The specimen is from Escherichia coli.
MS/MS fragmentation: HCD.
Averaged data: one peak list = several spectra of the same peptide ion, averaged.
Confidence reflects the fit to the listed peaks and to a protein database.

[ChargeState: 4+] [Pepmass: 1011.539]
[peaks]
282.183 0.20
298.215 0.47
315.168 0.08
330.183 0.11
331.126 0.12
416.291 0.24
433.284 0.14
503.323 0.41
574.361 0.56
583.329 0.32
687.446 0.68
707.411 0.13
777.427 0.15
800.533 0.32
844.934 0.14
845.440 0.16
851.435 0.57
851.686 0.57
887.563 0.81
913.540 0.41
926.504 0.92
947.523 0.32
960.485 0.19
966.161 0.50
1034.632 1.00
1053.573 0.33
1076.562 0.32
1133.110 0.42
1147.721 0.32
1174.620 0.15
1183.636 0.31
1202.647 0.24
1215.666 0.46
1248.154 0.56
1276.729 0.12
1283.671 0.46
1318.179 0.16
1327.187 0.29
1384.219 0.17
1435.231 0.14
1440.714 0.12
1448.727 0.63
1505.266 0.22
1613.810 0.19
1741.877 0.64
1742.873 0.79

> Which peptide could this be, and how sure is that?
GSLYVTRPSLQGYITTREELTEASNELFSLIASGVIK
Assignment confidence: firm, 99%

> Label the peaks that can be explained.
1034.63 y10, 887.56 y9, 687.45 y7, 1448.73 b26++, 574.36 y6, 1248.15 b22++, 966.16 b26+++, 298.22 int. LIA, 1283.67 b23++, 1133.11 b20++, 503.32 y5, 1076.56 b19++, 1147.72 y11, 947.52 b17++, 800.53 y8, 1183.64 b21++, 1327.19 b24++, 416.29 y4, 1202.65 b11, 1505.27 b27++, 1613.81 b29-NH3++, 1384.22 b25++, 1318.18 b24-H2O++, 777.43 b7, 1174.62 b21-H2O++, 331.13 int. SNE, 315.17 int. ASGV

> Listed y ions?
y4, y5, y6, y7, y8, y9, y10 and y11.

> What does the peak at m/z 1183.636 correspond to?
The annotation at m/z 1183.636 is b21++, which stands for the first 21 residues (GSLYVTRPSLQGYITTREELT), charge 2+.

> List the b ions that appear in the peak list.
b7, b11, b17, b19, b20, b21, b22, b23, b24, b25, b26 and b27.